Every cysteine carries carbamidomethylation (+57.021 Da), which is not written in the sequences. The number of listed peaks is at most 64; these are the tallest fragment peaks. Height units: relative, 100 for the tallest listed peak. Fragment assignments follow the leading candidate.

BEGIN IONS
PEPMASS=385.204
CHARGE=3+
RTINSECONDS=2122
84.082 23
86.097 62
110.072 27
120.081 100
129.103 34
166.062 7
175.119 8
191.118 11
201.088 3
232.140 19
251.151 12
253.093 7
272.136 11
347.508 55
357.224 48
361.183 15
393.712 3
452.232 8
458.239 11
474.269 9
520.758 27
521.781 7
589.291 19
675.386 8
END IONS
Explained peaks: 175.119: y1 | 232.140: y2 | 361.183: y3 | 474.269: y4 | 589.291: y5 | 452.232: y8 2+ | 520.758: y9 2+ | 347.508: y9 3+ | 251.151: b2 | 84.082: K-NH3 immonium | 86.097: L/I immonium | 110.072: H immonium
Leading candidate: IHDAKDLEGR, 99%
Modified residues: none
Bonds covered: 7 of 9
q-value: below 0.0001
Taxon: Pseudomonas putida
Precursor neutral mass: 1152.590 Da
Order not shown by the fragments: D3-K5

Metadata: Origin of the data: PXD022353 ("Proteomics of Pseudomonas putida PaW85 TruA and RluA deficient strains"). Taxon: Pseudomonas putida KT2440. Sample details: strain: PaW85 (KT2440 isogenic); material: whole cells; genotype: truA deletion; medium: M9 glucose + casamino acids; time: mid-log phase. The peptides result from digestion with trypsin. The mass spectrometer was LTQ Orbitrap XL.